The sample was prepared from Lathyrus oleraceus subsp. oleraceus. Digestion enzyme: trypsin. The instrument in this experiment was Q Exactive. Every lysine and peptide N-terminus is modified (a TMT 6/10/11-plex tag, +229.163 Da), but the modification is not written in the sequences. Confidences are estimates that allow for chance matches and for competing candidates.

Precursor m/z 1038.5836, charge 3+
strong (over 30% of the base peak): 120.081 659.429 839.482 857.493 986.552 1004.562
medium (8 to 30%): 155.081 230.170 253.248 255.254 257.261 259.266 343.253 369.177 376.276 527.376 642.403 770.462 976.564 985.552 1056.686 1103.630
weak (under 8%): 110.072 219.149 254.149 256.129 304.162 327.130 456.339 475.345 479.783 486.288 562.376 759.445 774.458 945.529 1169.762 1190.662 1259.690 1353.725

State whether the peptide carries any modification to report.
No, nothing to report.

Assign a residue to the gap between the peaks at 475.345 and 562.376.
Gap: 87.031 | Match: serine (S) | Residue mass: 87.032

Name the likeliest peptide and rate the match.
LLADQSFVSSVLASLPGVDPNDPSVK
Match confidence: 99%

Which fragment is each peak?
376.276: y1
475.345: y2
562.376: y3
659.429: y4
774.458: y5
985.552: y7
1353.725: y11
343.253: b1
456.339: b2
527.376: b3
642.403: b4
770.462: b5
857.493: b6
1004.562: b7
1103.630: b8
1190.662: b9
839.482: b6-18
986.552: b7-18
1259.690: b10-18
976.564: a7
155.081: int PG
254.149: int PGV
327.130: int DPN
369.177: int PGVD
120.081: F immonium
230.170: whole tag

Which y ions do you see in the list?
y1, y2, y3, y4, y5, y7 and y11.

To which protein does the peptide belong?
26S proteasome non-ATPase regulatory subunit 4 homolog (KIW84_024465, A0A9D5B9E2, Pisum sativum), residues 353 to 378.

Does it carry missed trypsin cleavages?
Count: 0.

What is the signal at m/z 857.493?
The peak at m/z 857.493 is the ion b6, which here means the first 6 residues (LLADQS), charge 1+.